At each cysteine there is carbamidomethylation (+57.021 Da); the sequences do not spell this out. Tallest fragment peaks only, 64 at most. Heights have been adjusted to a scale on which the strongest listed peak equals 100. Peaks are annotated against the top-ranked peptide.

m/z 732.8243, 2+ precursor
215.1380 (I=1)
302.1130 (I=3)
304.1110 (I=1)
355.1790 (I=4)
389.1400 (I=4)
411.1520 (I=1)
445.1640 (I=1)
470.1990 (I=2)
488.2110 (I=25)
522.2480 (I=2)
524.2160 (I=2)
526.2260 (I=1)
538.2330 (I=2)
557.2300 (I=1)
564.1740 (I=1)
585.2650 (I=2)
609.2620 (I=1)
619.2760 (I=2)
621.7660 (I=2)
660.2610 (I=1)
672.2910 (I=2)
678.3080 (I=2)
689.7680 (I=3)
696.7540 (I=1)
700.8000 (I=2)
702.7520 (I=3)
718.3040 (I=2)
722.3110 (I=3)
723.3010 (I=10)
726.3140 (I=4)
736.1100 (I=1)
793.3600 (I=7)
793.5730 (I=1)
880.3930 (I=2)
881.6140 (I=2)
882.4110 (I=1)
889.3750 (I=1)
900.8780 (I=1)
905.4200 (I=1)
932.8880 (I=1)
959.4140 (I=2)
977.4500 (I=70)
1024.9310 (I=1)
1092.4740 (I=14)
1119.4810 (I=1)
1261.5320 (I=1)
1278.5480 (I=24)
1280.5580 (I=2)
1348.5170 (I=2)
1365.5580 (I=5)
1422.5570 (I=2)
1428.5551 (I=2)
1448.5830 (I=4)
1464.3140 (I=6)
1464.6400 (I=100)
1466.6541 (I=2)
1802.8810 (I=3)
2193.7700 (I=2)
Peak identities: y5 522.2480, y8 +PSS 793.3600, y9 +S 880.3930, y10 +P 977.4500, y11 +D 1092.4740, y12 +W 1278.5480, b4 488.2110, b5 +P 585.2650, b6 +S 672.2910, y7-H2O 678.3080, y11-NH3^2+ 538.2330, y12-NH3 1261.5320, b3-H2O 355.1790, b4-H2O 470.1990, precursor 1464.6400, WD internal 302.1130, SWD internal 389.1400
Rank 1: VSWDPSPSSSSSNK (90%)
PTMs: none
Calculated monoisotopic mass: 1463.6529 Da
Precursor error: -12.8 ppm
Matched intensity: 74%
Bond coverage: 6 of 13
Source protein: Transthyretin/hydroxyisourate hydrolase domain-containing protein (PDIGIT_LOCUS7222, A0A9W4UH27)
Measured neutral mass: 1463.634 Da
Peptide ends: one end was not made by the enzyme
Order taken from the database: V1-S2, P7-S9, S10-K14

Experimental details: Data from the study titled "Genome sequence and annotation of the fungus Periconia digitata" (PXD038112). The sample originates from Periconia digitata. Sample conditions: strain: Y3 (CNCM I-4278); material: mycelium. Protease for the digest: trypsin. Source instrument: timsTOF Pro.